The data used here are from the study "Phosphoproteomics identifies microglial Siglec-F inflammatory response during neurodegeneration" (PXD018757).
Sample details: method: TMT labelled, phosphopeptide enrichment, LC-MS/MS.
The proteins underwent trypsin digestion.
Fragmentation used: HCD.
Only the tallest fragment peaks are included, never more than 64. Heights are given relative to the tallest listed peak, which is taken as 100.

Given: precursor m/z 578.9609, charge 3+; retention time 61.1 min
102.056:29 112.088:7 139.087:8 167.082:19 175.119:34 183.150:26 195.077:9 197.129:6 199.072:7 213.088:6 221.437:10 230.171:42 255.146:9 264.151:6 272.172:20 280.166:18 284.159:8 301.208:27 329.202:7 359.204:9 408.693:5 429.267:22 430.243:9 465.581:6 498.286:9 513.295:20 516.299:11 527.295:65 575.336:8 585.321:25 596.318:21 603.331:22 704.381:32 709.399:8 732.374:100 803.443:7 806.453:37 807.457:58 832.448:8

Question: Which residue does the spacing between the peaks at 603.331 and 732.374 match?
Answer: Gap of 129.043 observed, consistent with residue mass 129.043 for glutamate (E).

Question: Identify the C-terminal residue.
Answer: That is arginine (R).

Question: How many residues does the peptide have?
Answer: The peptide is 14 residues long.

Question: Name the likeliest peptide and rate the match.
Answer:
  (tmt)-AQSSEVPLS(ph)PASPR, probability 99%

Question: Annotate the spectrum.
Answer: 732.374 b5, 527.295 y5, 230.171 intact tag, 806.453 y8-H3PO4, 175.119 y1, 704.381 a5, 102.056 imm. E, 301.208 b1, 585.321 b4-H2O, 603.331 b4, 429.267 b2, 596.318 y6-H3PO4, 272.172 y2, 516.299 b3, 430.243 y4, 359.204 y3, 255.146 y2-NH3, 498.286 b3-H2O, 709.399 y7-H3PO4, 575.336 a4, 112.088 imm. R-NH3, 264.151 y5^2, 197.129 internal VP

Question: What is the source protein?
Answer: Serine/threonine-protein kinase WNK3 (Wnk3, Q80XP9), residues 1542 to 1555.